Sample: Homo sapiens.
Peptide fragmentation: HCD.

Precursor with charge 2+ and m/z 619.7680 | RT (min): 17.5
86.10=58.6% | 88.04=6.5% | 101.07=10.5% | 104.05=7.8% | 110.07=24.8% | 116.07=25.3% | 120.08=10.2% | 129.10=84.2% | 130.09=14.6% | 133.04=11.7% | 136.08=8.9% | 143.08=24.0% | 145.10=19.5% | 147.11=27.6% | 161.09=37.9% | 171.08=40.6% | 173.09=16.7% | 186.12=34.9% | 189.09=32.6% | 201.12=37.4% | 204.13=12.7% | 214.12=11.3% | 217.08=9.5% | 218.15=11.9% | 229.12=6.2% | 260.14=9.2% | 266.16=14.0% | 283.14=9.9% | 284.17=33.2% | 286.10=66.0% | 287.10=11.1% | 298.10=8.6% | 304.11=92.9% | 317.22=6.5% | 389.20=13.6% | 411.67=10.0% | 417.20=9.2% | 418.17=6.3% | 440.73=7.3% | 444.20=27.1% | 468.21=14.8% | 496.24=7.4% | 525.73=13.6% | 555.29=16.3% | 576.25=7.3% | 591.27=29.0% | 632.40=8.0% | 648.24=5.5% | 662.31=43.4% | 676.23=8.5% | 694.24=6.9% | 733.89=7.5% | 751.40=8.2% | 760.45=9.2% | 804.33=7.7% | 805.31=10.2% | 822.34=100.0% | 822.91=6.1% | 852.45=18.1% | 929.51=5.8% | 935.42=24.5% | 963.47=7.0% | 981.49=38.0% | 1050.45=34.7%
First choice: STDIC[Carbamidomethyl]AFC[Carbamidomethyl]HK
Conf.: 99%
Modifications: carbamidomethylation on C5 and carbamidomethylation on C8; Calculated mass: 1237.5220 Da; Precursor mass error: -0.4 ppm; Matched intensity: 71%; Stretches of unproven order: none
Fragment matches: 86.10 is imm L/I | 88.04 is imm D | 110.07 is imm H | 120.08 is imm F | 129.10 is y1-H2O | 130.09 is y1-NH3 | 133.04 is imm C(cam) | 147.11 is y1 | 161.09 is a2 | 171.08 is b2-H2O | 189.09 is b2 | 201.12 is int. DI-CO | 217.08 is int. TD | 229.12 is int. DI | 266.16 is y2-H2O | 284.17 is y2 | 286.10 is b3-H2O | 298.10 is int. C[Carbamidomethyl]H | 304.11 is b3 | 389.20 is a4 | 411.67 is y6++ | 417.20 is b4 | 444.20 is y3 | 468.21 is y7++ | 525.73 is y8++ | 576.25 is y9++ | 591.27 is y4 | 662.31 is y5 | 805.31 is y6-NH3 | 822.34 is y6 | 935.42 is y7 | 1050.45 is y8